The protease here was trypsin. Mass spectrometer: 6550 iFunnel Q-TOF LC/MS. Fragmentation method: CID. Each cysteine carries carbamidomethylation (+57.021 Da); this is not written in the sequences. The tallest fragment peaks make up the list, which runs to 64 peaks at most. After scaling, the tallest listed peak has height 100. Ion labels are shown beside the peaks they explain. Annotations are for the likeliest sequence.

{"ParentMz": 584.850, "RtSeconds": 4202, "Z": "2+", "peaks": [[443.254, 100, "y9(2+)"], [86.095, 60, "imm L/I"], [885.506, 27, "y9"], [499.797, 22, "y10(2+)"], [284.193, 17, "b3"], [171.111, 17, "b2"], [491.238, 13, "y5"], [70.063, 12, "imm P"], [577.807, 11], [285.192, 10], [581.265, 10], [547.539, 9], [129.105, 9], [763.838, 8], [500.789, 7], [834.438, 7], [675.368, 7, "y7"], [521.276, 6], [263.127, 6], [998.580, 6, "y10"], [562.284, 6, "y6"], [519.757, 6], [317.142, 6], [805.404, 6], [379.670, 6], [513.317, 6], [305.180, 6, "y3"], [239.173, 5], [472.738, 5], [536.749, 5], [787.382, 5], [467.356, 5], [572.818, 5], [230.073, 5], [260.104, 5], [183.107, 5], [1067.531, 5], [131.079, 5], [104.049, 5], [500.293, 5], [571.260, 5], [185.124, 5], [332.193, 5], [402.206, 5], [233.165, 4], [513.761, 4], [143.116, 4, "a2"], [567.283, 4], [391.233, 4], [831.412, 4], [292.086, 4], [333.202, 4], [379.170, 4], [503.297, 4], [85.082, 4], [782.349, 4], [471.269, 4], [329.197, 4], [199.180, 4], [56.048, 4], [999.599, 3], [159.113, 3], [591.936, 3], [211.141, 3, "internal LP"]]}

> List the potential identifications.
GLLPLLAEGSAK (prob. 99%)

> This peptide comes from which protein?
Pyruvate kinase (L484_023055, W9RLI9, Morus notabilis), residues 458 to 469.

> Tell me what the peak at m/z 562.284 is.
Peak m/z 562.284 -> y6: the last 6 residues (AEGSAK), charge 1+.

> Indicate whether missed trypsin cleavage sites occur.
It has none.

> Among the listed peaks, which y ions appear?
y3, y5, y6, y7, y9 and y10.